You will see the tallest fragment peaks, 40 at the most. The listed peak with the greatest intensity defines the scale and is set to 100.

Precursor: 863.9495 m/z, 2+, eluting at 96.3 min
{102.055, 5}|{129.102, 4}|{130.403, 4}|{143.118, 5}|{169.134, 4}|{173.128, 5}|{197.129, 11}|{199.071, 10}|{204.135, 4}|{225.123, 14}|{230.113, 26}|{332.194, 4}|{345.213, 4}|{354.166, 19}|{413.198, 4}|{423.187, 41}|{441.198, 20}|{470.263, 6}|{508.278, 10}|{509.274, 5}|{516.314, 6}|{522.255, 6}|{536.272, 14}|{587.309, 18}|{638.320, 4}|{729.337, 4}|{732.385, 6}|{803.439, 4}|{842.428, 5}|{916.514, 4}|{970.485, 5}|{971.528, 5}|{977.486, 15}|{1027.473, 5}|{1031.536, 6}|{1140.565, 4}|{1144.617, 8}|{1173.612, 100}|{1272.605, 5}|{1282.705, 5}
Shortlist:
* [Gln->pyro-Glu]-QLESIPVSSASEALQGK, 99%
Modifications: cyclisation to pyroglutamate on the N-terminus
Elemental formula: C74H123N19O28
Monoisotopic mass: 1725.8785 Da
Error: +3.4 ppm
Interpreted peaks:
{102.055, 5} immonium E|{129.102, 4} y1-H2O|{130.403, 4} n/a|{143.118, 5} n/a|{169.134, 4} n/a|{173.128, 5} n/a|{197.129, 11} a2|{199.071, 10} n/a|{204.135, 4} y2|{225.123, 14} b2|{230.113, 26} n/a|{332.194, 4} y3|{345.213, 4} n/a|{354.166, 19} b3|{413.198, 4} n/a|{423.187, 41} b4-H2O|{441.198, 20} b4|{470.263, 6} n/a|{508.278, 10} n/a|{509.274, 5} n/a|{516.314, 6} y5|{522.255, 6} n/a|{536.272, 14} b5-H2O|{587.309, 18} y12++|{638.320, 4} n/a|{729.337, 4} n/a|{732.385, 6} y7|{803.439, 4} n/a|{842.428, 5} n/a|{916.514, 4} n/a|{970.485, 5} n/a|{971.528, 5} n/a|{977.486, 15} y10|{1027.473, 5} n/a|{1031.536, 6} n/a|{1140.565, 4} n/a|{1144.617, 8} n/a|{1173.612, 100} y12|{1272.605, 5} n/a|{1282.705, 5} n/a
Apparently also in the isolation window: GIIDAILDGSIDKAPTK/2 at m/z 863.99, with y3 345.21, b5 470.26, y9 916.51, y10 1031.54, y11 1144.62

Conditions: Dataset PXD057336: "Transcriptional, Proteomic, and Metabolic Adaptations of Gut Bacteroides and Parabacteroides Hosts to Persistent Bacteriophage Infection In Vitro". Protein digestion was performed with trypsin. Spectra were recorded on Orbitrap Exploris 480 using HCD fragmentation.